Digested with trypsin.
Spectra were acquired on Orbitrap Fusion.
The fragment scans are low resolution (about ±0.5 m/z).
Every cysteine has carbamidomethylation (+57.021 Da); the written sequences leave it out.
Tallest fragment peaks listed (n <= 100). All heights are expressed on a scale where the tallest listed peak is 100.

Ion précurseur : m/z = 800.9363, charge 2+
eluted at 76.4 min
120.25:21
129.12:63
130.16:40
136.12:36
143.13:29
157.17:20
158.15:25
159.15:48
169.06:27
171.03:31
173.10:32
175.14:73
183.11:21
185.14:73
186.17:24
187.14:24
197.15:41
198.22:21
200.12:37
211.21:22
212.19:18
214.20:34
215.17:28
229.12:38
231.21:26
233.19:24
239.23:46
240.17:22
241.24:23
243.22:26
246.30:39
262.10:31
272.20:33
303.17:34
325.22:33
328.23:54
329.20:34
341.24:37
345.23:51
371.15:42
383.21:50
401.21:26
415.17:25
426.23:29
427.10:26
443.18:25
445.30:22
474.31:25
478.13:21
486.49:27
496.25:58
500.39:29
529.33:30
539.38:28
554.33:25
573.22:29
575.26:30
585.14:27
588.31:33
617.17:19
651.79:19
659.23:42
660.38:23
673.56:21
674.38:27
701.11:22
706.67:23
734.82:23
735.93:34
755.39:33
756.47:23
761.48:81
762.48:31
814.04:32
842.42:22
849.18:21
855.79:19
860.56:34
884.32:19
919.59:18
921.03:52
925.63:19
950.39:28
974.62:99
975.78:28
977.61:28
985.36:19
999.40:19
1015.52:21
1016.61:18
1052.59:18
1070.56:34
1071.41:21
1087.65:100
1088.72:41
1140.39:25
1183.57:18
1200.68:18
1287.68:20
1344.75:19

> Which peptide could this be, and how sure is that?
AAGGGSIINVSSIEGLR - 99%

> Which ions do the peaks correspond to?
- 143.13: b_2
- 157.17: y_1-H2O
- 158.15: y_1-NH3
- 175.14: y_1
- 200.12: b_3
- 229.12: a_4
- 239.23: b_4-H2O
- 345.23: y_3
- 383.21: b_6-H2O
- 401.21: b_6
- 474.31: y_4
- 496.25: b_7-H2O
- 674.38: y_6
- 761.48: y_7
- 762.48: y_7 isotope
- 860.56: y_8
- 974.62: y_9
- 975.78: y_9 isotope
- 1087.65: y_10
- 1088.72: y_10 isotope
- 1200.68: y_11
- 1287.68: y_12
- 1344.75: y_13

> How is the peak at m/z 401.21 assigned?
The peak at m/z 401.21 is assigned to b_6, which represents the first 6 residues (AAGGGS), charge 1+.

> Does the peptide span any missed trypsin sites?
No, none.

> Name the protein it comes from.
3-alpha-(Or 20-beta)-hydroxysteroid dehydrogenase (MSMEG_3515, A0QY31), residues 128 to 144.